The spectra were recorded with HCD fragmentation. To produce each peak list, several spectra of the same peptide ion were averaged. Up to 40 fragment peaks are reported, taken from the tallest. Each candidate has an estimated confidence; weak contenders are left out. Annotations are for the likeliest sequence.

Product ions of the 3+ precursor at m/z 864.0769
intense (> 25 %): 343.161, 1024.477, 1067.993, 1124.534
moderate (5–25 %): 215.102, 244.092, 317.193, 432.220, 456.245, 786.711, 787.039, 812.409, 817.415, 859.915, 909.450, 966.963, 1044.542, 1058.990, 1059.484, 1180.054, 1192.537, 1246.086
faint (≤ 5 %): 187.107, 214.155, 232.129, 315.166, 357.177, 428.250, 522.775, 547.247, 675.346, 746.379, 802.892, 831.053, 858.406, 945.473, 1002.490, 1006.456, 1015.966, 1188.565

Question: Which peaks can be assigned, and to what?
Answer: y20++ 1067.993, b3 343.161, y19++ 1024.477, y21++ 1124.534, y18++ 966.963, y17++ 909.450, int DQ 244.092, y3 317.193, b2 215.102, y20-NH3++ 1059.484, y4 432.220, y16++ 859.915, b4 456.245, y8 817.415, y22-NH3++ 1180.054, y10 1044.542, y20-H2O++ 1058.990, y23++ 1246.086, y19-NH3++ 1015.966, y7 746.379, a2 187.107, int DQL 357.177, y10++ 522.775, a4 428.250, y15++ 802.892, y5 547.247, p-NH3+++ 858.406, y9 945.473, a3 315.166, y6 675.346, y23+++ 831.053

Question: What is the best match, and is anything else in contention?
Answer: VDQLSN[Deamidated]DVNAMRSDVQAAKDDAAR (0.99)